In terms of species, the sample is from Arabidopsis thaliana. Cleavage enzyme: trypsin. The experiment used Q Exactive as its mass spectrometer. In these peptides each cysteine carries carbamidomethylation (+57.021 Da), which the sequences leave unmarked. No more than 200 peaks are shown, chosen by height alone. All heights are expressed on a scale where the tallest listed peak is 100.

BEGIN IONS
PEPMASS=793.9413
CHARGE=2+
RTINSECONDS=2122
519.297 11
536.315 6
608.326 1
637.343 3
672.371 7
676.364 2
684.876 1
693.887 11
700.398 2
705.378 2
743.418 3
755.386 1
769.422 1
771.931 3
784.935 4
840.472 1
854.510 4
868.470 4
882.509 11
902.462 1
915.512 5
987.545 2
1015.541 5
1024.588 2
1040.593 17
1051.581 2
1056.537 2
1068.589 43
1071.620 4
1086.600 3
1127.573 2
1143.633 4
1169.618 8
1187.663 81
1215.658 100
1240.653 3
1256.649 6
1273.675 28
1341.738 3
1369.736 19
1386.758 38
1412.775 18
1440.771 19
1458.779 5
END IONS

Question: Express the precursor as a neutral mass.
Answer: 1585.868 Da, which is the difference m/z − 1.00728 multiplied by 2.

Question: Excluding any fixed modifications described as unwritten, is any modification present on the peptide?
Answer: No.

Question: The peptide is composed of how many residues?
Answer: Residue count: 14.

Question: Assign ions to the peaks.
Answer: b(10) (1215.658), a(10) (1187.663), b(9) (1068.589), y(12) (1386.758), y(11) (1273.675), b(13) (1440.771), b(12) (1369.736), a(13) (1412.775), a(9) (1040.593), b(8) (882.509), y(5) (519.297), y(12)++ (693.887), y(10)-NH3 (1169.618), b(6) (672.371), y(11)-NH3 (1256.649), y(9)++ (536.315), y(8) (915.512), a(8) (854.510), p-H2O++ (784.935), y(9) (1071.620), a(12) (1341.738), y(13)++ (743.418), y(11)++ (637.343), y(6) (705.378), b(12)-H2O++ (676.364), b(10)++ (608.326), y(12)-H2O++ (684.876), b(7) (769.422)

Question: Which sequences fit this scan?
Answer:
1. TVISDRPLWFPGAK	confident

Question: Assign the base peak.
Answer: The ion at m/z 1215.658 is b(10), corresponding to the first 10 residues (TVISDRPLWF), charge 1+.

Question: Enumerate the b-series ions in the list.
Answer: b6, b7, b8, b9, b10, b12 and b13.

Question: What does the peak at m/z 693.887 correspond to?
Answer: The peak at m/z 693.887 comes from y(12)++, that is, the last 12 residues (ISDRPLWFPGAK), charge 2+.

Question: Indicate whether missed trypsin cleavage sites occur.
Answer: Count: 0.